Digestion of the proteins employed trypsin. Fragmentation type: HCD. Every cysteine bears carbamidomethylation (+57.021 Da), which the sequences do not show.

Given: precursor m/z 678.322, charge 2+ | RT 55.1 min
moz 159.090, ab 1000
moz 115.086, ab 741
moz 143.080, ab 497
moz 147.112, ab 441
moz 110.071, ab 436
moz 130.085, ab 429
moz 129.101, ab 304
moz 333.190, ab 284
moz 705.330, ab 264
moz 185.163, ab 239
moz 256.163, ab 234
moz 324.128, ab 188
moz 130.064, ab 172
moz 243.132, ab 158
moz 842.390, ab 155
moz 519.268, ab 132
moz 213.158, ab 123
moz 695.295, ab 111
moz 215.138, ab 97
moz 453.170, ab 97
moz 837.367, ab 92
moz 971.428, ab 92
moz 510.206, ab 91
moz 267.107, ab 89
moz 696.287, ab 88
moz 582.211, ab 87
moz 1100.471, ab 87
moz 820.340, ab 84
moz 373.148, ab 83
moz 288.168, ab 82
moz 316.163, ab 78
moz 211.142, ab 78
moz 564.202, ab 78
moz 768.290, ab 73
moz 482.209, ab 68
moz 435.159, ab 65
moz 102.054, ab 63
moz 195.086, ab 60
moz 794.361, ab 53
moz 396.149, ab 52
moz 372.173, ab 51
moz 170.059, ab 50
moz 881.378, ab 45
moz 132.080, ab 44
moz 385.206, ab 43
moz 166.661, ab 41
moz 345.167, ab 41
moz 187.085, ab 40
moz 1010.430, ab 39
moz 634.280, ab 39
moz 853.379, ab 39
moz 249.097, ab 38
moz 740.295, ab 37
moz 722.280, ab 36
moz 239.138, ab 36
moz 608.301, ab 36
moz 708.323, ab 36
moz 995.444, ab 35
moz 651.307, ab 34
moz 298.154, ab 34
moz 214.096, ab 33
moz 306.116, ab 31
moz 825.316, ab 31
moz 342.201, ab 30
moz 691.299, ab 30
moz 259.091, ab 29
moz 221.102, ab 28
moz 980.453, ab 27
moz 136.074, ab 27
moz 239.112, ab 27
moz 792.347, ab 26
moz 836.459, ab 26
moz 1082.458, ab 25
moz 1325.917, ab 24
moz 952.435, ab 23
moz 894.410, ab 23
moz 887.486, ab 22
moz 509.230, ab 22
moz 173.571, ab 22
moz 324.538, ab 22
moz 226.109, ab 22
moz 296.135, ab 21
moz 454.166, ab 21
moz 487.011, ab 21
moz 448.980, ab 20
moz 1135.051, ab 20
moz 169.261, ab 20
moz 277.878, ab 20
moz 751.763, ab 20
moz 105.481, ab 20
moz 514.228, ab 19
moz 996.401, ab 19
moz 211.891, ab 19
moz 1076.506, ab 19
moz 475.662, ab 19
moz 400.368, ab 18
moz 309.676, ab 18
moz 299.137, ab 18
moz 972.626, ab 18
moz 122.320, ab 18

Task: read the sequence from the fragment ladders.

The neutral mass of the precursor (m/z 678.322, 2+) is 1354.629 Da.

The y-ion series, read from the C-terminus, with a start of 19.018 (water plus a proton):
y1 147.112: +128.094 = K
y2 333.190: +186.078 = W
y3 519.268: +186.078 = W
y? 705.330: +186.062 = a mass that would fit W, or A + D, or E + G
y? 842.390: +137.060 = H
y? 971.428: +129.038 = E
y? 1100.471: +129.043 = E
MH+ minus the last y ion: 255.17 = a mass that would fit R + V

b series | from N-terminus | start H+ (1.007):
b? 143.080: +142.073 = tentatively A + A
b? 256.163: +113.083 = L/I
b? 385.206: +129.043 = E
b? 651.307: +266.101 = a mass that would fit E + H
b? 708.323: +57.016 = G
b? 837.367: +129.044 = E
Step from the final b ion to the whole peptide (MH+ - H2O): 500.26 = an open gap

Together the steps give <gap 142.073>LEEHGEWWK, with each open stretch written as its mass. Read L as L or I.

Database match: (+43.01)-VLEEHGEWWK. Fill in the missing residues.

142.073: (+43.01)-V, 142.074 by calculation
Its calculated mass is 1354.631 Da, and the precursor gives 1354.629.

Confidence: very strong
Matched peaks: 147.112 -> y1+ | 333.190 -> y2+ | 519.268 -> y3+ | 705.330 -> y5+ | 842.390 -> y6+ | 971.428 -> y7+ | 1100.471 -> y8+ | 143.080 -> b1+ | 256.163 -> b2+ | 385.206 -> b3+ | 651.307 -> b5+ | 708.323 -> b6+ | 837.367 -> b7+ | 129.101 -> y1-H2O+ | 130.085 -> y1-NH3+ | 316.163 -> y2-NH3+ | 1082.458 -> y8-H2O+ | 115.086 -> a1+ | 195.086 -> internal-HG | 215.138 -> internal-LE-CO | 239.112 -> internal-EH-CO | 243.132 -> internal-LE | 249.097 -> internal-EH-H2O | 259.091 -> internal-EE | 267.107 -> internal-EH | 306.116 -> internal-EHG-H2O | 324.128 -> internal-EHG | 372.173 -> internal-LEE | 373.148 -> internal-GEW | 396.149 -> internal-EEH | 453.170 -> internal-EEHG | 509.230 -> internal-LEEH | 510.206 -> internal-HGEW | 102.054 -> immonium E | 110.071 -> immonium H | 159.090 -> immonium W